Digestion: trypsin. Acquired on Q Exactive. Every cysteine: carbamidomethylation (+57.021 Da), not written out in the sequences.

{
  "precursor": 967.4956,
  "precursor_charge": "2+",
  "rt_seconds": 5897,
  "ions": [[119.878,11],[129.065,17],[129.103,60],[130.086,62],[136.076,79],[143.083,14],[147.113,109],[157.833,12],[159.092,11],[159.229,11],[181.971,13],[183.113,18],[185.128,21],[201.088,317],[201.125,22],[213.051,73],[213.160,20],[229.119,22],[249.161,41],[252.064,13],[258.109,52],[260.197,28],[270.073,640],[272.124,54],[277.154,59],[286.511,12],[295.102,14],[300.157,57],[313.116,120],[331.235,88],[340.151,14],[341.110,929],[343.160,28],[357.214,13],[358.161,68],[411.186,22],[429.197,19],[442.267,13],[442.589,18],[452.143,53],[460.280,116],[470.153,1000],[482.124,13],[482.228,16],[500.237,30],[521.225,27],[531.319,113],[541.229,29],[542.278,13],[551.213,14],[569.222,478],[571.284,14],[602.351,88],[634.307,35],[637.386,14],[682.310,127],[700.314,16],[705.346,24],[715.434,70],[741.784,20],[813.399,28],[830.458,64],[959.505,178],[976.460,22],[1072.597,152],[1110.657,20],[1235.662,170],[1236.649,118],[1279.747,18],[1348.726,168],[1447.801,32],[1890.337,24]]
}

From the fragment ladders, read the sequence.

The precursor has m/z 967.4956 and charge 2+, which gives a neutral mass of 1932.977 Da.

y ladder (C-terminus first), start = water + proton (19.018):
y1 147.113: +128.095 = K
y2 260.197: +113.084 = L/I
y3 331.235: +71.038 = A
y4 460.280: +129.045 = E
y5 531.319: +71.039 = A
y6 602.351: +71.032 = A
y7 715.434: +113.083 = L/I
y8 830.458: +115.024 = D
y9 959.505: +129.047 = E
y10 1072.597: +113.092 = L/I
y11 1235.662: +163.065 = Y
y13 1447.801: +212.139 = possibly L/I + V (order not shown)
Last y ion to whole peptide (MH+): 486.18 = a gap, not read here

Together the steps give [486.18 Da][212.139 Da]YLEDLAAEALK, with each open stretch written as its mass. Read L as L or I.

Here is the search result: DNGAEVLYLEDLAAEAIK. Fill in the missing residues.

DNGAE weighs 486.171, for the gap of 486.18.
VL weighs 212.152, for the gap of 212.139.
Calculated mass 1932.968 Da; observed 1932.977 Da.

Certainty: fairly high
Peak identities: 147.11: y1 | 260.20: y2 | 331.24: y3 | 460.28: y4 | 531.32: y5 | 602.35: y6 | 715.43: y7 | 830.46: y8 | 959.51: y9 | 1072.60: y10 | 1235.66: y11 | 1348.73: y12 | 1447.80: y13 | 129.10: y1-H2O | 130.09: y1-NH3 | 442.27: y4-H2O | 213.05: b2-NH3 | 270.07: b3-NH3 | 341.11: b4-NH3 | 470.15: b5-NH3 | 569.22: b6-NH3 | 682.31: b7-NH3 | 129.07: GA internal | 143.08: AA internal | 185.13: LA internal | 201.09: AE internal | 201.13: EV-CO internal | 213.16: VL internal | 229.12: EV internal | 249.16: LY-CO internal | 258.11: GAE internal | 272.12: AAE internal | 277.15: LY internal | 300.16: AEV internal | 340.15: LED-H2O internal | 343.16: AAEA internal | 358.16: LED internal | 429.20: EDLA internal | 521.23: YLED internal | 136.08: imm(Y)